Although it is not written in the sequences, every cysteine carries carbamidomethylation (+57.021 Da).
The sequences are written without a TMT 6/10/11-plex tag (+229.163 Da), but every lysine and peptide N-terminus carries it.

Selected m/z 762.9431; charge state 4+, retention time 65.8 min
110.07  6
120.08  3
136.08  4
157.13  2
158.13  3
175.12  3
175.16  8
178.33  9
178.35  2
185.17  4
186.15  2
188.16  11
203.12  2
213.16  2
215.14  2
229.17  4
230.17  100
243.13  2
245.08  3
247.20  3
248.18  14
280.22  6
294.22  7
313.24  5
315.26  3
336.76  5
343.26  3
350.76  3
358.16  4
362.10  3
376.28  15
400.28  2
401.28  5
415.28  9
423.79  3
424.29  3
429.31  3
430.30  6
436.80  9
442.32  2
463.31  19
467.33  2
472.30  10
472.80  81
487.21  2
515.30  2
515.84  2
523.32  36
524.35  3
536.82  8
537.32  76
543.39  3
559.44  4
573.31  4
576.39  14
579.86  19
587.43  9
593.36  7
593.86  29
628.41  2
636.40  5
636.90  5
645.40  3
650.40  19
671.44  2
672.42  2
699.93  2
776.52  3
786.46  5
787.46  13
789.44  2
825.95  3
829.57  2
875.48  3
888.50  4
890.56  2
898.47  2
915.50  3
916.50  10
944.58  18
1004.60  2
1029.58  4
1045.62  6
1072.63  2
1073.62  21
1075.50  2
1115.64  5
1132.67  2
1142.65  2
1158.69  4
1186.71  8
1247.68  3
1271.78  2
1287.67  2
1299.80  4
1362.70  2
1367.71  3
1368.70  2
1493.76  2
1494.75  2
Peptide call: KLEDEILVMDDQNNKLSK [0.99]
Mods: only the fixed ones | Calculated monoisotopic mass: 3047.7348 Da | Bonds covered: 14 of 17 | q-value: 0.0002 | Protein: Myosin-11 (MYH11, P35749) | Location: 982-999 | Taxon: Homo sapiens | Measured neutral mass: 3047.743 Da
Fragment ions: {"int. LV-CO": 185.17, "int. LV": 213.16, "int. LE-CO": 215.14, "cleaved tag": 230.17, "int. LE": 243.13, "int. ED": 245.08, "b1++": 294.22, "b2++": 350.76, "int. LED": 358.16, "int. MDD": 362.10, "y1": 376.28, "b3++": 415.28, "y2": 463.31, "y4++": 467.33, "b4++": 472.80, "int. LEDE": 487.21, "y5-NH3++": 515.84, "y5++": 524.35, "b5++": 537.32, "a1": 559.44, "y3": 576.39, "b1": 587.43, "b6++": 593.86, "y7-H2O++": 636.40, "y7-NH3++": 636.90, "y7++": 645.40, "b7++": 650.40, "b8++": 699.93, "y10++": 825.95, "b3": 829.57, "y11++": 875.48, "b4": 944.58, "b5": 1073.62, "b6": 1186.71, "y7-H2O": 1271.78, "b7": 1299.80}

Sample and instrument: In terms of species, the sample is from Homo sapiens. Sample conditions: material: lower extremity artery. enzyme=trypsin. Instrument = TripleTOF 5600; fragmentation = HCD.